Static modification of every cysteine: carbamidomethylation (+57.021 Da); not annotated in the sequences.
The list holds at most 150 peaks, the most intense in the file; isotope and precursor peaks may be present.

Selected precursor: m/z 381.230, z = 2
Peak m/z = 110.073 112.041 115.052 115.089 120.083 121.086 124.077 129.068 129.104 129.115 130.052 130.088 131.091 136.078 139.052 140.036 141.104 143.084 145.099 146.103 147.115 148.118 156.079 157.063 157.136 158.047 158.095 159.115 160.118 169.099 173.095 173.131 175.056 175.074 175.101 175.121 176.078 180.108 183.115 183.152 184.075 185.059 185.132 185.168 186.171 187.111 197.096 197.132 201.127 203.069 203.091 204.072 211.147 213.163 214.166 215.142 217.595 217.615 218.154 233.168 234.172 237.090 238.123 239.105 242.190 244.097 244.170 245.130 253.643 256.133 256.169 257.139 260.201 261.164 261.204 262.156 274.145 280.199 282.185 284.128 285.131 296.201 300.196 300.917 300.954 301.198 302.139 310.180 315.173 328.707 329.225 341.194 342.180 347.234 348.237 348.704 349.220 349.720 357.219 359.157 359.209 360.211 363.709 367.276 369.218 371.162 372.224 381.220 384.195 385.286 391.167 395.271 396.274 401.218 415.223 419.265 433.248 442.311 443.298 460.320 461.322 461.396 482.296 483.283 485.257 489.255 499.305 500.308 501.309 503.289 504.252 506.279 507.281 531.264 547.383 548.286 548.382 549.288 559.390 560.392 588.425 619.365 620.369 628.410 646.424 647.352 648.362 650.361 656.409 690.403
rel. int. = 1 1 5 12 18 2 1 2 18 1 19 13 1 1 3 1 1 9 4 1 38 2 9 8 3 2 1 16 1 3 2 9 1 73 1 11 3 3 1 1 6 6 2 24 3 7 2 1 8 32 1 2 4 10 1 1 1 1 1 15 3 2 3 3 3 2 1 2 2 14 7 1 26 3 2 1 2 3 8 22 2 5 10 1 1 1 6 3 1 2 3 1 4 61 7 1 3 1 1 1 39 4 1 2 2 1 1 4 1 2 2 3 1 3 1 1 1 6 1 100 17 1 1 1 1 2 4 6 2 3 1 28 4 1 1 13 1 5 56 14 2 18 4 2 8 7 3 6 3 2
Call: DSVISIK
Reliability: 0.99
Other possibilities: none
PTMs: none
Formula: C33H60N8O12
Calculated monoisotopic mass: 760.4331 Da
Matched intensity: 60%
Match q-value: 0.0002
From protein: Acetate kinase (ackA, A0A1D2LLN0)
Protein positions: 39-45
Species: Brochothrix thermosphacta
Precursor neutral mass: 760.445 Da
Order not shown by the fragments: none
Fragment assignments: y(1)-H2O 129.104, y(1)-NH3 130.088, y(1)-NH3 isotope 131.091, y(1) 147.115, y(1) isotope 148.118, internal-SV-CO 159.115, internal-SV-CO isotope 160.118, internal-SV-H2O 169.099, internal-IS-CO 173.131, a(2) 175.074, a(2) isotope 176.078, internal-IS-H2O 183.115, b(2)-H2O 185.059, internal-VI-CO 185.168, internal-VI-CO isotope 186.171, internal-SV 187.111, internal-IS 201.127, b(2) 203.069, b(2) isotope 204.072, internal-VI 213.163, internal-VI isotope 214.166, y(2)-H2O 242.190, y(2) 260.201, y(2) isotope 261.204, a(3) 274.145, y(5)^2 280.199, internal-SVI-H2O 282.185, b(3)-H2O 284.128, b(3)-H2O isotope 285.131, internal-SVI 300.196, internal-SVI isotope 301.198, b(3) 302.139, y(3)-H2O 329.225, y(3) 347.234, y(3) isotope 348.237, parent-H2O^2 372.224, b(4) 415.223, y(4)-H2O 442.311, y(4)-NH3 443.298, y(4) 460.320, y(4) isotope 461.322, y(5) 559.390, y(5) isotope 560.392, y(6)-H2O 628.410, y(6) 646.424

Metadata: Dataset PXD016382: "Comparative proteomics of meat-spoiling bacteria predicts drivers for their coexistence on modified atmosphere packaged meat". Proteins were cut into peptides with trypsin. Mass spectrometer: Q Exactive HF-X. Fragmentation method: HCD.